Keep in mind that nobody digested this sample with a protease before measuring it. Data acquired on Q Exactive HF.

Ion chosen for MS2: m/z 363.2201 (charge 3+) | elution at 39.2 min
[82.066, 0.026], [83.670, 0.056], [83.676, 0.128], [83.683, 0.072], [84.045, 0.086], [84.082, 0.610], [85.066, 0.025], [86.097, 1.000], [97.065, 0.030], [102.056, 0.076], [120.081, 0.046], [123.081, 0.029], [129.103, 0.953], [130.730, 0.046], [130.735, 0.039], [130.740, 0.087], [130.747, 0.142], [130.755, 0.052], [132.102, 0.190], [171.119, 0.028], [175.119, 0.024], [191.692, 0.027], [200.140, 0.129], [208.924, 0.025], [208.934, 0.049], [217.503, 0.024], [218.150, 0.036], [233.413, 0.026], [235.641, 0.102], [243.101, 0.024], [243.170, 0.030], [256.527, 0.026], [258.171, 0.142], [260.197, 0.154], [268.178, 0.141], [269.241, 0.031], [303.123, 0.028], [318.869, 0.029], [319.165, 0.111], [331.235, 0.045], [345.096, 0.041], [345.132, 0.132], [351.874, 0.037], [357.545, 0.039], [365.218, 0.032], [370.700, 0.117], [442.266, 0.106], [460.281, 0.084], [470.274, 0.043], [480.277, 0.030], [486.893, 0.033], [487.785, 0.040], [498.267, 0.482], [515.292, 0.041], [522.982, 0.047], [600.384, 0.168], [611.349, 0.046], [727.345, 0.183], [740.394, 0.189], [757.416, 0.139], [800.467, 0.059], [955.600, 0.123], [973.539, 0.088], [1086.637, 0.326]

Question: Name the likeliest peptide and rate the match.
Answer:
1) KRTELEAKL	99%

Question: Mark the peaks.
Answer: immonium E-H2O 84.045 | immonium K-NH3 84.082 | immonium L/I 86.097 | immonium E 102.056 | y1 132.102 | y2-NH3 243.170 | y2 260.197 | b2-NH3 268.178 | y3 331.235 | parent-NH3³⁺ 357.545 | b6-NH3²⁺ 370.700 | y4-H2O 442.266 | y4 460.281 | b8-NH3²⁺ 470.274 | y8²⁺ 480.277 | b4-NH3 498.267 | b4 515.292 | b5-NH3 611.349 | b6-NH3 740.394 | b6 757.416

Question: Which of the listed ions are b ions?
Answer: b4 and b6.

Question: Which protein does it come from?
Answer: Cytohesin-interacting protein (CYTIP, O60759), residues 170 to 178.

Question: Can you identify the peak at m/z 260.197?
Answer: m/z 260.197 is due to y2, that is, the last 2 residues (KL), charge 1+.

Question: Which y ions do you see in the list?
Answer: y1, y2, y3, y4 and y8.